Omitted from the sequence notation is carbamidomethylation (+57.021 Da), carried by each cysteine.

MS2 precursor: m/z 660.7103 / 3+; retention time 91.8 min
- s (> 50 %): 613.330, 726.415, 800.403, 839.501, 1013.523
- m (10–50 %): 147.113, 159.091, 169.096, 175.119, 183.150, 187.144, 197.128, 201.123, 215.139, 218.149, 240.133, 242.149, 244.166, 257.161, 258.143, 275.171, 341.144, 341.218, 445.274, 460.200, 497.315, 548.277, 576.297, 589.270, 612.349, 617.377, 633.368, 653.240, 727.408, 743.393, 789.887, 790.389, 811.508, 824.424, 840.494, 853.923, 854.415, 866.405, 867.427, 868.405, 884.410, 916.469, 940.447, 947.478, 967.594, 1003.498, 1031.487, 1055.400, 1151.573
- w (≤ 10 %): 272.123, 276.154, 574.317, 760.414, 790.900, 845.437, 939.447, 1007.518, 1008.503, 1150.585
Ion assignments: [(839.501, "b7"), (613.330, "b5"), (1013.523, "y9"), (726.415, "b6"), (147.113, "y1"), (967.594, "b8"), (811.508, "a7"), (258.143, "y2-NH3"), (341.144, "int. PDQ"), (445.274, "y4"), (916.469, "y8"), (275.171, "y2"), (257.161, "y2-H2O"), (574.317, "y5")]
Candidate: REVIDLLKPDQVEGIQK (0.99)
PTMs: none
Precursor error: +2.0 ppm
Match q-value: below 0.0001

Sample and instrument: The sample under study is from Homo sapiens. The study asks how loss of the E3 ubiquitin ligase TRAF7, mutated in meningioma, rewires the proteome of primary meningeal cells. These shotgun proteome runs likely compare TRAF7 knockdown (shTRAF7) with GFP control knockdown (shGFP), in triplicate. Tryptic digests of meningeal cells; about 3 µg peptides on an Ultimate 3000 RSLCnano with in-house C18 column and 140 min gradient, coupled to a Q Exactive HF; data-dependent top-16 acquisition, positive mode, HCD. Conditions of this sample: material: primary meningeal cells; extract: tryptic digest, total proteome. The enzyme used for digestion was trypsin. The instrument was Q Exactive HF.